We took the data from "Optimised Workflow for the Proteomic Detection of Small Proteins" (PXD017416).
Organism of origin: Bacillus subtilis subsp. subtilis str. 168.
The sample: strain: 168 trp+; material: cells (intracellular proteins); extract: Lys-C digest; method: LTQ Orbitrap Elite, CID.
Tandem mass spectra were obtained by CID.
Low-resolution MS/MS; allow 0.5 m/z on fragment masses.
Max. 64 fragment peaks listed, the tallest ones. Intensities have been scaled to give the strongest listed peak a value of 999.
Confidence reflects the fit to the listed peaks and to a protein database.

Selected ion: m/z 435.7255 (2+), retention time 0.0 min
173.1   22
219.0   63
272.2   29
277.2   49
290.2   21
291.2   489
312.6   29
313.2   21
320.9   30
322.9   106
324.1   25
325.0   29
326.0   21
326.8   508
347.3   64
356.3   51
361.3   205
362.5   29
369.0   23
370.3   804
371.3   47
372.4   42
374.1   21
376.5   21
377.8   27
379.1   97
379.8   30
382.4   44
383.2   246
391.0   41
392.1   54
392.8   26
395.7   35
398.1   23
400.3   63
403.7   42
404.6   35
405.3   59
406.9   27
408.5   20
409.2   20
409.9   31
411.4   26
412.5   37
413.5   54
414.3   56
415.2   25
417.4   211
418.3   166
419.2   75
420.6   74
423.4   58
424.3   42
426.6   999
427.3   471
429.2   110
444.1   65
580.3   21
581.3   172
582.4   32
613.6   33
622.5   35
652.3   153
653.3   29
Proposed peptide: RASEHASL (confidence 90%)
PTMs: none
Calculated monoisotopic mass: 869.4355 Da
Precursor mass error: +1.1 ppm
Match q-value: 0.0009
From protein: Putative HMP/thiamine permease protein YkoE (ykoE, O34738)
Position in protein: 192-199
Precursor neutral mass: 869.436 Da
Order not shown by the fragments: R1-E4
Peaks accounted for: y2 = 219.0; y3 = 290.2; b5++ = 291.2; b6++ = 326.8; b7-H2O++ = 361.3; b7++ = 370.3; y4-H2O = 409.2; parent-H2O++ = 426.6; y4 = 427.3; b4 = 444.1; b5 = 581.3; b5 isotope = 582.4; b6 = 652.3; b6 isotope = 653.3